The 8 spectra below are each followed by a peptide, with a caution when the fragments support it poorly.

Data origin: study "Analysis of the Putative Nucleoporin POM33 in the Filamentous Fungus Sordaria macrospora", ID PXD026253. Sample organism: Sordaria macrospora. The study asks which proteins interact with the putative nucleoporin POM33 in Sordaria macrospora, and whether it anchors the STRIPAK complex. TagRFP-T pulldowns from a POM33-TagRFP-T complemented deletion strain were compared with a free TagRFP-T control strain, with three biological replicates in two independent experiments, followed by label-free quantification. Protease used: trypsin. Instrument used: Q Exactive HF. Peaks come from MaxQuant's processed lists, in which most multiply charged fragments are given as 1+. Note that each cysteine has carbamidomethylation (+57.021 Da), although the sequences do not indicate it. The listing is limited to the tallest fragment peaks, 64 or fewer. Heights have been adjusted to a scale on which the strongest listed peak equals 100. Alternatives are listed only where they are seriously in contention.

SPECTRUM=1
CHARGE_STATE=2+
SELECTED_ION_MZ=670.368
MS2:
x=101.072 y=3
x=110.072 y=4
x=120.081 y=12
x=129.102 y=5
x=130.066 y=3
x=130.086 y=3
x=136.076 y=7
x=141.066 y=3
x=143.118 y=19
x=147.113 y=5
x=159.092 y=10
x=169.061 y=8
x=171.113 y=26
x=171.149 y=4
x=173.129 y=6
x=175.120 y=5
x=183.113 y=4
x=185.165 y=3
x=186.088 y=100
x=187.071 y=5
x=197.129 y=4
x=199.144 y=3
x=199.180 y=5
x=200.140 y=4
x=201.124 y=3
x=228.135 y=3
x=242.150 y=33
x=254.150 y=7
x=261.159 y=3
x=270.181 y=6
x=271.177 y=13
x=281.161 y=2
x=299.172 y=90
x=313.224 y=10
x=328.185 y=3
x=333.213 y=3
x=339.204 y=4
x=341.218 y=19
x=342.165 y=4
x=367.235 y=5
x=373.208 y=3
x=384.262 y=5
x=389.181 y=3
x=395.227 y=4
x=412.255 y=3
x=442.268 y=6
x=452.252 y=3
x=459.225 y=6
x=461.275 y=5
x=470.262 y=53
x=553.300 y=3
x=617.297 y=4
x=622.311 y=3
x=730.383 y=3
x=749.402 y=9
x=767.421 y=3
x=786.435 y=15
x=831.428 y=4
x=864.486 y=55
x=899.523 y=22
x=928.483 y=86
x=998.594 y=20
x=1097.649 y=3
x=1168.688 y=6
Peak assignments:
ion	m/z
b2	186.09
b3	299.17
y8	928.48
y8-CH4SO	864.49
y4	470.26
int NLI	341.22
a3	271.18
b2-NH3	169.06
int PTLM[Oxidation]	459.23
y1-H2O	129.10
y1	147.11
a4	384.26
y5	617.30
y7	831.43
b4-NH3	395.23
int NL-CO	200.14
y5-CH4SO	553.30
y1-NH3	130.09
y6	730.38
y4-H2O	452.25
int NL	228.14
b4	412.26
y3	373.21
b3-H2O	281.16
Top candidate: ANLIPTLM[Oxidation]PPT[Formyl]K, 90%

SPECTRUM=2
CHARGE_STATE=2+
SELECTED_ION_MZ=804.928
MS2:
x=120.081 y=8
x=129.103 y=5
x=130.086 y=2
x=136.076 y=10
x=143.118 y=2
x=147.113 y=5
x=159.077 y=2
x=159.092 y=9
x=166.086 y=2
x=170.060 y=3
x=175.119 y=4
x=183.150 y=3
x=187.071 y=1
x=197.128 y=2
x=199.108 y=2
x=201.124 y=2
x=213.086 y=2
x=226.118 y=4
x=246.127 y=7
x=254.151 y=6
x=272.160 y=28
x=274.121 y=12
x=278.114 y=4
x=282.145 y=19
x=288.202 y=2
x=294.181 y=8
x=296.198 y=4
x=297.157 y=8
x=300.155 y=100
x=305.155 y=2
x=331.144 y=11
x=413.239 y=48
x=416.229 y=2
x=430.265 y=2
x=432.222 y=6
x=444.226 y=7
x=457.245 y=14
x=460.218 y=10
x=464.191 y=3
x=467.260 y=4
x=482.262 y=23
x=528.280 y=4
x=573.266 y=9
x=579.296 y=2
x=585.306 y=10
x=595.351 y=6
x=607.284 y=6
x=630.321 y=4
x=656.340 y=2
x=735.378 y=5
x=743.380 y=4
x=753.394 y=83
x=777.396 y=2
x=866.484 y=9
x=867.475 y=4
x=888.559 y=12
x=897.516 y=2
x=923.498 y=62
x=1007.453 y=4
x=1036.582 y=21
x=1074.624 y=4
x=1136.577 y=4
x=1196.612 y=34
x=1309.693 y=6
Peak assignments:
ion	m/z
b3	300.16
y7	753.39
y9	923.50
b4	413.24
y11	1196.61
a3	272.16
y10	1036.58
b3-H2O	282.15
y3	457.25
int IC	274.12
int CIG	331.14
y5	585.31
imm. Y	136.08
int PAGAY	460.22
y8	866.48
b5	573.27
int PAGA	297.16
imm. F	120.08
y2	294.18
int ICIG	444.23
int IC-CO	246.13
y12	1309.69
int PAGAYF	607.28
y1-H2O	129.10
y1	147.11
y4	528.28
b7	743.38
int PAG	226.12
y1-NH3	130.09
y6	656.34
a2	159.08
b2	187.07
Top candidate: [Formyl]-GTIICIGLPAGAYFK, 85%; or something else, 15%

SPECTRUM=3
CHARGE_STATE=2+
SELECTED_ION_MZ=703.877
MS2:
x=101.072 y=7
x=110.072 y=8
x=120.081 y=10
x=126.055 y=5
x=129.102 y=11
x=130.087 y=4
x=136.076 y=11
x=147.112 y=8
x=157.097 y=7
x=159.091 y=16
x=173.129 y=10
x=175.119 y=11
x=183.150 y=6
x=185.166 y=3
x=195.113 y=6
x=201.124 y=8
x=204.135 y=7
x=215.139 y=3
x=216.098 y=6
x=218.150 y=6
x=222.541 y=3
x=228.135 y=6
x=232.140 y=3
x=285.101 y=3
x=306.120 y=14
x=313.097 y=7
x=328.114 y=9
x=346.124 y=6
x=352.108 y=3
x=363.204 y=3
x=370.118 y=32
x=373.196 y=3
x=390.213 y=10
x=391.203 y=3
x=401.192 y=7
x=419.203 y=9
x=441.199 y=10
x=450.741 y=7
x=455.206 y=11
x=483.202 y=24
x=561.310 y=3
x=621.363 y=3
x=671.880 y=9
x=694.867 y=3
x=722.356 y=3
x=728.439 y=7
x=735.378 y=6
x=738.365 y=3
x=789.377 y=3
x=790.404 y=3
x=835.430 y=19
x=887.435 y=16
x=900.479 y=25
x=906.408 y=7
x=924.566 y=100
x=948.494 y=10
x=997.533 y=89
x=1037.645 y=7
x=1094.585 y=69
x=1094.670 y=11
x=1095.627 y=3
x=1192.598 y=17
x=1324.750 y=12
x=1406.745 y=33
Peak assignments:
ion	m/z
y9	924.57
b3	370.12
b4	483.20
b3-CH4SO	306.12
y11	1094.67
a4	455.21
y1	175.12
parent-CH4SO++	671.88
b4-CH4SO	419.20
imm. H	110.07
y7	728.44
b2	313.10
imm. Q	101.07
y10	1037.65
b3-H2O	352.11
a2	285.10
y2	232.14
Top candidate: [Formyl]-M[Oxidation]HGLPVGVQVIGR, 85%; or something else, 15%

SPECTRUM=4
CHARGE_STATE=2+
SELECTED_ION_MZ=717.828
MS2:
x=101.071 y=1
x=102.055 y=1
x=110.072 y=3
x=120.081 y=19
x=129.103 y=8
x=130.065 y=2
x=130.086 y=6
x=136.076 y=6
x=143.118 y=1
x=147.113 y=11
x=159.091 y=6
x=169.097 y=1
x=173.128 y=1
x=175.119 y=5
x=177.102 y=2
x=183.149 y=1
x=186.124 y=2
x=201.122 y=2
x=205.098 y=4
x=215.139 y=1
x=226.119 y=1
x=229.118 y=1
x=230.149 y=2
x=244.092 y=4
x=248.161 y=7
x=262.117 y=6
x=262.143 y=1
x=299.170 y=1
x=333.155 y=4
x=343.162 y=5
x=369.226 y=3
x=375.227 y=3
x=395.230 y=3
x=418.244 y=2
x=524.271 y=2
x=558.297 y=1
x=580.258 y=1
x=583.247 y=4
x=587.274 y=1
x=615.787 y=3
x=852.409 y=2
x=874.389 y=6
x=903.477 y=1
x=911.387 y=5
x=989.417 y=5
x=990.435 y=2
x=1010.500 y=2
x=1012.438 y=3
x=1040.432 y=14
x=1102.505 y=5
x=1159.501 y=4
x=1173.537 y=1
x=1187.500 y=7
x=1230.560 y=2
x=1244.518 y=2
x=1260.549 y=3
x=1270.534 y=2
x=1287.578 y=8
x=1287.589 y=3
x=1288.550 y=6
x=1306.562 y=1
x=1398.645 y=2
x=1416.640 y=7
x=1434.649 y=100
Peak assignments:
ion	m/z
parent	1434.65
imm. F	120.08
b11	1040.43
y1	147.11
y1-H2O	129.10
y13	1287.58
y2	248.16
b12	1187.50
b3	262.12
y1-NH3	130.09
b13	1288.55
b10	911.39
y9	989.42
y10	1102.51
a12	1159.50
b6	583.25
b2	205.10
b4	333.16
y3	395.23
a11	1012.44
a13	1260.55
y12++	615.79
y2-H2O	230.15
y8	852.41
y4	524.27
y12	1230.56
a2	177.10
b13-H2O	1270.53
imm. E	102.06
int GGAL	299.17
y11++	587.27
y11	1173.54
Top candidate: FGGALDGAAEEFTK + a sodium ion in place of a proton (+21.982 Da) (site open), 90%

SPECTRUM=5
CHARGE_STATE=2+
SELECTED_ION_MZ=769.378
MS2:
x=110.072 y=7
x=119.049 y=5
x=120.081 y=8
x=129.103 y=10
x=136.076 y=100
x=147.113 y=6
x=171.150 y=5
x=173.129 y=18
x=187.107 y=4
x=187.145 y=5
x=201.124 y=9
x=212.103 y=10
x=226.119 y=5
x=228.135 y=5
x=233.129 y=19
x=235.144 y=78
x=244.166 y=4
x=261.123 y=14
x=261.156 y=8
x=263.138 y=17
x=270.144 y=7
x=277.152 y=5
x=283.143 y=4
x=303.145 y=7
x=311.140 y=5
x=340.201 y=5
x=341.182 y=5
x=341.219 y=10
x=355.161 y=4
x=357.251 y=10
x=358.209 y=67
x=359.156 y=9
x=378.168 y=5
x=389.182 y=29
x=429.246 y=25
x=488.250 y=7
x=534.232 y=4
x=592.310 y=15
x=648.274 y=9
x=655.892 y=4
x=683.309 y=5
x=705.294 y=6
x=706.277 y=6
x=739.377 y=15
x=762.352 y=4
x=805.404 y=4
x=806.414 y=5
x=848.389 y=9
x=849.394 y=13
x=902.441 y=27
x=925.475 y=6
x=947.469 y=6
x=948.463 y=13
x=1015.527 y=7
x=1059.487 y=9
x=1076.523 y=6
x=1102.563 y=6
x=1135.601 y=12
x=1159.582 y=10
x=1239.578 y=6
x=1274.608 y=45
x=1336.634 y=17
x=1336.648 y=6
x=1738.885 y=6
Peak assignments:
ion	m/z
imm. Y	136.08
a2	235.14
y3	358.21
y11	1274.61
y7	902.44
y4	429.25
int SI-CO	173.13
b2	263.14
y5	592.31
y6	739.38
y10	1159.58
y1-H2O	129.10
int PN	212.10
int SI	201.12
int VDGS	359.16
y2	261.16
imm. F	120.08
y8	1015.53
y1	147.11
y9	1102.56
int IY	277.15
y3-H2O	340.20
int YF	311.14
b3	378.17
y3-NH3	341.18
int APN	283.14
Top candidate: YVDGSIYFYAPNK picked at isotope +1, 99%

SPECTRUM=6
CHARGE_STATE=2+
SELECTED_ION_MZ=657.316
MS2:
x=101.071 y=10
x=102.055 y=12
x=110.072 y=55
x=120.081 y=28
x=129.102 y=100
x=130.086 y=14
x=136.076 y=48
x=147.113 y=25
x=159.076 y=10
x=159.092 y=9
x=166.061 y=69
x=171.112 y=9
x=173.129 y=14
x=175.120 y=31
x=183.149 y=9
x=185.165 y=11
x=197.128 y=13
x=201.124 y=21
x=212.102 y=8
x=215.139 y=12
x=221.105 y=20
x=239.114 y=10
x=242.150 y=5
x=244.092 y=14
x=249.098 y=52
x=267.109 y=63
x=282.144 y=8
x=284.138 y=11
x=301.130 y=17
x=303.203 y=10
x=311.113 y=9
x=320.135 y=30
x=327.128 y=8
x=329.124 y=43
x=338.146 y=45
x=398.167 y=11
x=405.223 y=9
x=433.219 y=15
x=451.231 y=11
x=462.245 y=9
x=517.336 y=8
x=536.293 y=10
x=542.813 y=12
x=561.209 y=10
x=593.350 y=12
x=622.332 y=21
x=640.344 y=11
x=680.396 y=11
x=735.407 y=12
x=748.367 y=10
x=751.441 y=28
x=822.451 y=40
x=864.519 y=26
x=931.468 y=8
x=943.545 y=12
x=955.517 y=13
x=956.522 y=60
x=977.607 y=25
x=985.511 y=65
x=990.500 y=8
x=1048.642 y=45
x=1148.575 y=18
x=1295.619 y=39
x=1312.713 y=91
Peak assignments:
ion	m/z
b1	166.06
y8	985.51
imm. H	110.07
imm. Y	136.08
b2	329.12
y7	822.45
y1	175.12
y5	622.33
y9	1148.58
a2	301.13
b4-H2O	561.21
b2-H2O	311.11
Top candidate: [Formyl]-HYYSIGINYR, 85%; or something else, 15%

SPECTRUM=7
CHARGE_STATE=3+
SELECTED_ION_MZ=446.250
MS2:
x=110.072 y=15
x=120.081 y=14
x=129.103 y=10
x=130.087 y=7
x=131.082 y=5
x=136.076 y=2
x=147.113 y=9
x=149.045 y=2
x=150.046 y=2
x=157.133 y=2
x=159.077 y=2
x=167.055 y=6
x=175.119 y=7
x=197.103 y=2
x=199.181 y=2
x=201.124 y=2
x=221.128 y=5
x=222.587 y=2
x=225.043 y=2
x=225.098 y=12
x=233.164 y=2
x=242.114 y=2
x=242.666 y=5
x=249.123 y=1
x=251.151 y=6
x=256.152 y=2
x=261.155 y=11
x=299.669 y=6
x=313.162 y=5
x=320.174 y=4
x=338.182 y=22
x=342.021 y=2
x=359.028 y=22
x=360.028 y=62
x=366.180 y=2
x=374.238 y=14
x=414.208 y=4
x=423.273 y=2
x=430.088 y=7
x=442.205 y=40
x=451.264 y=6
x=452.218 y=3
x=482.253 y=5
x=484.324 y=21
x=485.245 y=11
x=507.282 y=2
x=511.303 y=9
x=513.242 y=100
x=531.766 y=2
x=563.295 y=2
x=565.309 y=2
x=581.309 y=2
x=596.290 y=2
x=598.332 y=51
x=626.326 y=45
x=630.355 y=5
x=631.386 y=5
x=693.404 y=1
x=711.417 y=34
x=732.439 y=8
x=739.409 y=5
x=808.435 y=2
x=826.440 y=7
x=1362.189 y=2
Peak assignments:
ion	m/z
b5	513.24
y5	598.33
b6	626.33
b4	442.21
y6	711.42
int LSH	338.18
imm. H	110.07
y3	374.24
b2-NH3	225.10
a5	485.25
y2	261.16
y1-H2O	129.10
y1	147.11
y4	511.30
b8	826.44
y1-NH3	130.09
int HL	251.15
y5++	299.67
int ILSH	451.26
y2++	131.08
b3	313.16
b7	739.41
b9++	482.25
a4	414.21
int LSH-H2O	320.17
y4++	256.15
b8-H2O	808.44
int LS	201.12
y5-NH3	581.31
y6-H2O	693.40
Top candidate: [Formyl]-RGAEAILSHLNK, 75%; or something else, 25%

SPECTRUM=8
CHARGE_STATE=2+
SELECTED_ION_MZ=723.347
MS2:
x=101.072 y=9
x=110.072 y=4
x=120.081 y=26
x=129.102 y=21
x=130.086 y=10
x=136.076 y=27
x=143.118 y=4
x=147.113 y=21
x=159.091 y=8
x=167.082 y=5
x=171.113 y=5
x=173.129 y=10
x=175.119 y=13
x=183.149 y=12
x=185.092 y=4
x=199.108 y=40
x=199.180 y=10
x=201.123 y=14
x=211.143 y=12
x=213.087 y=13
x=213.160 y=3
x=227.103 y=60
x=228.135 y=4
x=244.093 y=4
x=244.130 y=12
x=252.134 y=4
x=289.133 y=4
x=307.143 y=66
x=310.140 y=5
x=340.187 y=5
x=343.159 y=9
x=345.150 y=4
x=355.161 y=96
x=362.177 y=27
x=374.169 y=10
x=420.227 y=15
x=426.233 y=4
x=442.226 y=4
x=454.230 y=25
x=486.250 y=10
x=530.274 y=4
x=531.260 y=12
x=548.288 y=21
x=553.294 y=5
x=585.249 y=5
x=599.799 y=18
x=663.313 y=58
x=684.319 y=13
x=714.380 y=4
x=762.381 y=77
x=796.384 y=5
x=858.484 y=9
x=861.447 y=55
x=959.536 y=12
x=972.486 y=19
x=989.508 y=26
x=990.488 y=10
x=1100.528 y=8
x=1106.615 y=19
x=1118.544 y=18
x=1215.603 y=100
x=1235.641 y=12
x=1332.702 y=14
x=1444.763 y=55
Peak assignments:
ion	m/z
y10	1215.60
int PEQ	355.16
y6	762.38
y2	307.14
int PE	227.10
y5	663.31
y7	861.45
int TP	199.11
y8	989.51
int PEQV	454.23
y1-H2O	129.10
y1	147.11
y4	548.29
y8-NH3	972.49
y9	1118.54
y3	420.23
b6	684.32
b2-H2O	213.09
y4-NH3	531.26
y8-H2O++	486.25
y1-NH3	130.09
int VDQ	343.16
imm. Q	101.07
b3-H2O	310.14
int PEQVV	553.29
int TP-CO	171.11
b5	585.25
int DQ	244.09
y4-H2O	530.27
int QVVD	442.23
y2-H2O	289.13
int QV	228.14
Top candidate: [Formyl]-TTPEQVVDQICK, 80%; or TT[Formyl]PEQVVDQICK, 5%; or T[Formyl]TPEQVVDQICK, 5%